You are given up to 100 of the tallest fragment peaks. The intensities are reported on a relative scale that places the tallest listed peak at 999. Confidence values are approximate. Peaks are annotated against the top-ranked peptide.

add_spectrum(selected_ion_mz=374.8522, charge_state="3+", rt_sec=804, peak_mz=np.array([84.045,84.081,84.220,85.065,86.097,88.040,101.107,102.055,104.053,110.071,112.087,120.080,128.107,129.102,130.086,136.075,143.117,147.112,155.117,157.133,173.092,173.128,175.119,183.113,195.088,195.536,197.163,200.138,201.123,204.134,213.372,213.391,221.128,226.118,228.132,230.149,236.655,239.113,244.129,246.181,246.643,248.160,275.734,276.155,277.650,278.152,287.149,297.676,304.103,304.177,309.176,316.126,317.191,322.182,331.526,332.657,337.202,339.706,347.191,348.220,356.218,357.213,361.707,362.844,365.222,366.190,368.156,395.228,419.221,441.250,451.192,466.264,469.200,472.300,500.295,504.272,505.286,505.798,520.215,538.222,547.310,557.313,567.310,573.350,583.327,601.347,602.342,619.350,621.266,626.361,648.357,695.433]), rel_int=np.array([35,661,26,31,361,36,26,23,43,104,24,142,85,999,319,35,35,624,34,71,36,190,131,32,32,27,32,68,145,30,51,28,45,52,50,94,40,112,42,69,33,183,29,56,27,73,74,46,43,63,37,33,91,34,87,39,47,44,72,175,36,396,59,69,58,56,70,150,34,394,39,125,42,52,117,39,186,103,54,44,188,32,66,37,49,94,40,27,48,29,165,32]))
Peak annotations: 147.112 -> y1; 248.160 -> y2; 395.228 -> y3; 466.264 -> y4; 567.310 -> y5; 239.113 -> b2; 368.156 -> b3; 469.200 -> b4; 129.102 -> y1-H2O; 130.086 -> y1-NH3; 230.149 -> y2-H2O; 451.192 -> b4-H2O; 538.222 -> b5-H2O; 84.045 -> immonium E-H2O; 84.081 -> immonium K-NH3; 101.107 -> immonium K; 102.055 -> immonium E; 110.071 -> immonium H; 120.080 -> immonium F
Plausible peptides:
1. THETSTAFTK - 0.99
Chemical formula: C48H75N13O18; Theoretical neutral mass: 1121.5353 Da; Precursor mass error: -0.5 ppm; Intensity explained: 42%; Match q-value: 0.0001; Observed mass: 1121.535 Da

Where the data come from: Taxon: Maribacter sp. MAR_2009_72. Experimental condition: strain: MAR_2009_72 (DSM 29384); material: cells; medium: HaHa_100V with 0.3 g/L casamino acids; treatment: galactose; dose: 2 g/L; time: harvest at OD600 0.25. The protease here was trypsin. Recorded with HCD fragmentation (instrument: Q Exactive HF).